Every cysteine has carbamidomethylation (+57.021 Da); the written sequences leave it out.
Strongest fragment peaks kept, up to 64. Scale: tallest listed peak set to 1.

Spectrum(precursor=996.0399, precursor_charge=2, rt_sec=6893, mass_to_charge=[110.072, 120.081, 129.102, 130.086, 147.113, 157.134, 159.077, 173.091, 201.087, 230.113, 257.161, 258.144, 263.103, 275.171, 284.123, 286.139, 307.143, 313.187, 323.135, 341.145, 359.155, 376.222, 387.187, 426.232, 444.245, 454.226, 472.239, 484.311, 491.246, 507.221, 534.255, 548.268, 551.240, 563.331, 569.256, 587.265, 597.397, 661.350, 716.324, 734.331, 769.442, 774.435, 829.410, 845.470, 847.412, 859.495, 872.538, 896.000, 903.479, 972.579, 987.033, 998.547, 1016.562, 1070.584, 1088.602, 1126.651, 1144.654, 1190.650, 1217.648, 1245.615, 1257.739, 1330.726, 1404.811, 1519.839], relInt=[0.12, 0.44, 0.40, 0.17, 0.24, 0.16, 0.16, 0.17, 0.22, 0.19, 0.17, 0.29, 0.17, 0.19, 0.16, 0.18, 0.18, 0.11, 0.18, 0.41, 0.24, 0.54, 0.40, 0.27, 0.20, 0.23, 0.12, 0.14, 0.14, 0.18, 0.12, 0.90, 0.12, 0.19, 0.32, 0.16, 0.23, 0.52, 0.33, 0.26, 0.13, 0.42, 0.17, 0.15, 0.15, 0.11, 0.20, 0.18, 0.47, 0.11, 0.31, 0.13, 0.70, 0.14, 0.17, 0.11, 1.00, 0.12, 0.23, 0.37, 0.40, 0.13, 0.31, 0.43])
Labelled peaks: [(120.081, "immonium F"), (129.102, "y1-18"), (130.086, "y1-17"), (147.113, "y1"), (159.077, "TG internal"), (173.091, "a2"), (201.087, "b2"), (230.113, "TQ internal"), (257.161, "y2-18"), (258.144, "y2-17"), (263.103, "DF internal"), (275.171, "y2"), (284.123, "b3-18"), (286.139, "GID internal"), (341.145, "b4-18"), (359.155, "b4"), (376.222, "y3"), (387.187, "TGID internal"), (444.245, "a5"), (454.226, "b5-18"), (472.239, "b5"), (484.311, "IKLE internal"), (491.246, "y4"), (548.268, "y5"), (569.256, "b6-18"), (587.265, "b6"), (661.350, "y6"), (716.324, "b7-18"), (734.331, "b7"), (774.435, "y7"), (829.410, "b8-18"), (845.470, "y15^2"), (847.412, "b8"), (896.000, "y16^2"), (903.479, "y8"), (987.033, "p-18^2"), (998.547, "y9-18"), (1016.562, "y9"), (1070.584, "b10-18"), (1088.602, "b10"), (1126.651, "y10-18"), (1144.654, "y10"), (1217.648, "b11"), (1257.739, "y11"), (1330.726, "b12"), (1404.811, "y12"), (1519.839, "y13")]
Plausible peptides:
1. EATGIDFIKLEIIGDTQK	almost certain
PTMs: none
Molecular formula: C89H147N21O30
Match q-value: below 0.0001
Protein's organism: Helicobacter cinaedi

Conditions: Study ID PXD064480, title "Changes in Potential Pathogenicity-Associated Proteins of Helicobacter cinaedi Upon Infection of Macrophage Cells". The sample was prepared from Helicobacter cinaedi CCUG 18818 = ATCC BAA-847. The proteins underwent trypsin digestion. Spectra from Q Exactive HF.